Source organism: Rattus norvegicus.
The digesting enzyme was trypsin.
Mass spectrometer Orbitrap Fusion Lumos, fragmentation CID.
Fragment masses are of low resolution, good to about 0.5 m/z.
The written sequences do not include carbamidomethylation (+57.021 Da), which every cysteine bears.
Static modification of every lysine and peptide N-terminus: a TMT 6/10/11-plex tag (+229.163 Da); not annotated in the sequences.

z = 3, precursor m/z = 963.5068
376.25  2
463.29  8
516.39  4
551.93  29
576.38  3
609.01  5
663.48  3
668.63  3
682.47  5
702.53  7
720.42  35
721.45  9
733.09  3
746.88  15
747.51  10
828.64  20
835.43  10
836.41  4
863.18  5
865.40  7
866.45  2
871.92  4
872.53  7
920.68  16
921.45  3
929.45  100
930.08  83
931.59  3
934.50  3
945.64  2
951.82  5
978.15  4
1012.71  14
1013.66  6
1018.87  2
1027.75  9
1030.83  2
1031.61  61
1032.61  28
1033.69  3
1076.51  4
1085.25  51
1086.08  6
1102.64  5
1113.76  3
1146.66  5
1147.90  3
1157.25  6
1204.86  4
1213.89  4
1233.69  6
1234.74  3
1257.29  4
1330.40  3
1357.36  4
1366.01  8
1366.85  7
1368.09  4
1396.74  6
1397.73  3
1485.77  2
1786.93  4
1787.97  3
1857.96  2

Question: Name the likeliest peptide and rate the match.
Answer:
- TVEKADNFEYSDPVDGSISK (99%)

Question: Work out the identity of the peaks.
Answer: y1 = 376.25, y2 = 463.29, y8^2 = 516.39, b6^2 = 551.93, y3 = 576.38, y4 = 663.48, b8^2 = 682.47, y5-H2O = 702.53, y5 = 720.42, y5 M+1 = 721.45, b9^2 = 746.88, b10^2 = 828.64, y6 = 835.43, y6 M+1 = 836.41, b11^2 = 871.92, b12-H2O^2 = 920.68, b12^2 = 929.45, y7 = 934.50, b14^2 = 1027.75, y8 = 1031.61, y8 M+1 = 1032.61, b15^2 = 1085.25, b6 = 1102.64, b16^2 = 1113.76, y9 = 1146.66, y10 = 1233.69, y10 M+1 = 1234.74, b19^2 = 1257.29, y11 = 1396.74, y11 M+1 = 1397.73, y14 = 1786.93, y14 M+1 = 1787.97, b12 = 1857.96

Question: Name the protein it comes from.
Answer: Phosphoglucomutase-1 (Pgm1, P38652), residues 467 to 486.

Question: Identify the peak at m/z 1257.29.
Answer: m/z 1257.29 is labelled b19^2, which refers to the first 19 residues (TVEKADNFEYSDPVDGSIS), charge 2+.

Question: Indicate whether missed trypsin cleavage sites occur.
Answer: Yes, 1; the enzyme did not cut after K4.